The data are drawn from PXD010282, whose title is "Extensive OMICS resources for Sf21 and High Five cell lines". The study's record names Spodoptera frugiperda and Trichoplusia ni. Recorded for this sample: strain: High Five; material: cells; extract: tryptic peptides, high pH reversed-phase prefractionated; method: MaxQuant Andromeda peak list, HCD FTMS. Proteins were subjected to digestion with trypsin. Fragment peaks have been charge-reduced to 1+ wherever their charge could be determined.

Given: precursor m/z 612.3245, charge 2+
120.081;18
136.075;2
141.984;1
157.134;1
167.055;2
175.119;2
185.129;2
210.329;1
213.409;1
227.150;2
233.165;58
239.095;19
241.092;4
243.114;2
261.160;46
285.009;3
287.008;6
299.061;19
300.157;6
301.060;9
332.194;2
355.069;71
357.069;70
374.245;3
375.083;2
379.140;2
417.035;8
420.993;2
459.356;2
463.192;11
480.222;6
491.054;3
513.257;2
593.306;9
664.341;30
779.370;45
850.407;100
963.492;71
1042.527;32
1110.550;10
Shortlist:
1) LFIADALW[Dioxidation]SR (good)
Mods: dioxidation on W8 | Chemical formula: C57H86N14O16 | Calculated monoisotopic mass: 1222.6346 Da | Mass error: -0.1 ppm | Backbone bonds with an ion: 7 of 9 | Protein match: Bifunctional lysine-specific demethylase and histidyl-hydroxylase (LOC113505739, A0A7E5WU31)
Peak identities: imm. F at 120.08, internal IA-CO at 157.13, y1+ at 175.12, internal IA at 185.13, a2+ at 233.17, b2+ at 261.16, internal IAD at 300.16, b3+ at 374.25, y3-NH3+ at 463.19, y3+ at 480.22, y4+ at 593.31, y5+ at 664.34, y6+ at 779.37, y7+ at 850.41, y8+ at 963.49